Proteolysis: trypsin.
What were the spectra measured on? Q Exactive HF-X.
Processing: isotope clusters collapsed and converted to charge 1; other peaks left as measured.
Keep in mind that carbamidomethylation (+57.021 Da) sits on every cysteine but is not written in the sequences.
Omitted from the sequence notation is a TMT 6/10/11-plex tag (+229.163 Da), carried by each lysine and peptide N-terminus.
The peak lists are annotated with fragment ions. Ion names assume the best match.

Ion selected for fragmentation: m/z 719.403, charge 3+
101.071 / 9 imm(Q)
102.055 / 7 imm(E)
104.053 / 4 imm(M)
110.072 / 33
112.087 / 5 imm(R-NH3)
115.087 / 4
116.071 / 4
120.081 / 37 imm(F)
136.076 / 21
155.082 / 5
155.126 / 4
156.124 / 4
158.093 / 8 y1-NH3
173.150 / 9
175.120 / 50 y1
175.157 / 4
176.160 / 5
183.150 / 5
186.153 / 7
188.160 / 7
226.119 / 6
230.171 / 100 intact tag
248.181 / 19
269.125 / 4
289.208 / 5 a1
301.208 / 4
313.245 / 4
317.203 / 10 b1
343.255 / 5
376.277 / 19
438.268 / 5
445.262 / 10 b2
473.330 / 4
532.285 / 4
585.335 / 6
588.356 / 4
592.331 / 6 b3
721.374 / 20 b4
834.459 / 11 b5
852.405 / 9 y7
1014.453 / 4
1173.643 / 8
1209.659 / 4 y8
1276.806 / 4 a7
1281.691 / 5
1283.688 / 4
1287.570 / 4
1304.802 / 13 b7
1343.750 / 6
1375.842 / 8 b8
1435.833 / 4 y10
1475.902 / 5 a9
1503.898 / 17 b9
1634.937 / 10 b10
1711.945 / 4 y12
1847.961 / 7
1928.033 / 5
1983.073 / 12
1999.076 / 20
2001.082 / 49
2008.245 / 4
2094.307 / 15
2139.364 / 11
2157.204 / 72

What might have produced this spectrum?
1) SQFEILKAQMFAER - 0.99

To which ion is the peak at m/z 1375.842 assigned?
m/z 1375.842 = b8; the first 8 residues (SQFEILKA), charge 1+.

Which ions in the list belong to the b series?
b1, b2, b3, b4, b5, b7, b8, b9 and b10.

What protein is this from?
Probable ATP-dependent RNA helicase DDX27 (DDX27, Q96GQ7), residues 669 to 682.